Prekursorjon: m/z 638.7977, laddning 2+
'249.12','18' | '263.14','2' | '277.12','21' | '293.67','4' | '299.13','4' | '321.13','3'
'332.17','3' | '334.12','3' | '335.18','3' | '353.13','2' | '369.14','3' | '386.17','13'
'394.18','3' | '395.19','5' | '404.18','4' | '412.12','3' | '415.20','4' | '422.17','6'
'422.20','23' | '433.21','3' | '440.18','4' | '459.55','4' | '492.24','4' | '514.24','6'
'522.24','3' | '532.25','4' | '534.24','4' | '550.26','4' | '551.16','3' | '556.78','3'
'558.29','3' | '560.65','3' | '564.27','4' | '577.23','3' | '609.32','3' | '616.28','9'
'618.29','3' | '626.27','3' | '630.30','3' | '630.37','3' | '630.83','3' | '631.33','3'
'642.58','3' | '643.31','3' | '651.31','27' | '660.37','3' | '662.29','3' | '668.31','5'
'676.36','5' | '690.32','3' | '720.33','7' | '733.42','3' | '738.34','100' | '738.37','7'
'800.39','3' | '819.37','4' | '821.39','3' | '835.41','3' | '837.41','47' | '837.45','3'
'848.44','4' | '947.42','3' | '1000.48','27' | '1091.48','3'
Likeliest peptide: EFYVSTQSMGK (prob. 99%)
Formula: C56H85N13O19S; Monoisotopic mass: 1275.5805 Da; Explained intensity: 63%; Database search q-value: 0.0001; Order not fixed by the main ion series: E1-F2, M9-K11
Peak annotations:
'249.12','18' <a2> | '263.14','2' <int(YV)> | '277.12','21' <b2> | '293.67','4' <?> | '299.13','4' <?> | '321.13','3' <?>
'332.17','3' <?> | '334.12','3' <?> | '335.18','3' <y3> | '353.13','2' <?> | '369.14','3' <?> | '386.17','13' <?>
'394.18','3' <?> | '395.19','5' <?> | '404.18','4' <int(STQS)> | '412.12','3' <?> | '415.20','4' <?> | '422.17','6' <b3-H2O>
'422.20','23' <y4> | '433.21','3' <?> | '440.18','4' <b3> | '459.55','4' <?> | '492.24','4' <y9-NH3^2> | '514.24','6' <?>
'522.24','3' <?> | '532.25','4' <y5-H2O> | '534.24','4' <?> | '550.26','4' <y5> | '551.16','3' <?> | '556.78','3' <?>
'558.29','3' <?> | '560.65','3' <?> | '564.27','4' <?> | '577.23','3' <?> | '609.32','3' <?> | '616.28','9' <?>
'618.29','3' <?> | '626.27','3' <?> | '630.30','3' <?> | '630.37','3' <?> | '630.83','3' <?> | '631.33','3' <?>
'642.58','3' <?> | '643.31','3' <?> | '651.31','27' <y6> | '660.37','3' <?> | '662.29','3' <?> | '668.31','5' <?>
'676.36','5' <?> | '690.32','3' <?> | '720.33','7' <y7-H2O> | '733.42','3' <?> | '738.34','100' <y7> | '738.37','7' <?>
'800.39','3' <?> | '819.37','4' <?> | '821.39','3' <?> | '835.41','3' <?> | '837.41','47' <y8> | '837.45','3' <?>
'848.44','4' <?> | '947.42','3' <?> | '1000.48','27' <y9> | '1091.48','3' <?>

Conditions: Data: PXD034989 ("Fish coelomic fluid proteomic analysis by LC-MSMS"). The peptides come from proteins digested with trypsin. Note that the instrument was timsTOF Pro.